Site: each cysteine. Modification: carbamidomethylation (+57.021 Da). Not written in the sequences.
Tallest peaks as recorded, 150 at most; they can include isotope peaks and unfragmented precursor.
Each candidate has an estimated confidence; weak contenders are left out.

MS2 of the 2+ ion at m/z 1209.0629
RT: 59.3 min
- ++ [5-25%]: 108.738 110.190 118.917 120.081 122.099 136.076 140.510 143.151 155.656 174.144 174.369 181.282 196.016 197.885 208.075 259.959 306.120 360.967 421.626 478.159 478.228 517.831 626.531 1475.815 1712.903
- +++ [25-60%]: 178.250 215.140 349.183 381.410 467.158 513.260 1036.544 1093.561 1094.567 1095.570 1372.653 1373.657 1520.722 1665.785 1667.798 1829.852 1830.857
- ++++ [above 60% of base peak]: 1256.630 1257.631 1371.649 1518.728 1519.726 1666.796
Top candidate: LTADGMYFFDYGNAFLLESSR, probability 0.90
Molecular formula: C111H157N25O34S; Share of listed intensity explained: 63%; Cleavages seen: 9 of 20; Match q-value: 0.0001; Protein match: Urocanate hydratase (hutU, A0A2G9IFT7); Residues: 387-407; Protein's organism: Prevotella intermedia; Residues the ladder does not order: L1-T2, A3-Y7, N13-L17, S19-R21
Peak annotations:
349.183	y3
478.228	y4
1036.544	y9
1093.561	y10
1256.630	y11
1371.649	y12
1518.728	y13
1665.785	y14
215.140	b2
467.158	int. DGMY
120.081	imm. F
136.076	imm. Y
1094.567	y10 13C
1095.570	y10 13C2
1257.631	y11 13C
1372.653	y12 13C
1373.657	y12 13C2
1519.726	y13 13C
1520.722	y13 13C2
1666.796	y14 13C
1667.798	y14 13C2

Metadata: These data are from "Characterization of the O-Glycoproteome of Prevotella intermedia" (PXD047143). The biological source of the sample is Prevotella intermedia ATCC 25611 = DSM 20706. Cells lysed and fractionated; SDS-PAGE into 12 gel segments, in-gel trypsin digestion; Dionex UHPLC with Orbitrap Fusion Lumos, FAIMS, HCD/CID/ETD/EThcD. Experimental condition: strain: ATCC 25611. The proteins were cleaved with trypsin. For these measurements the instrument was Orbitrap Fusion Lumos.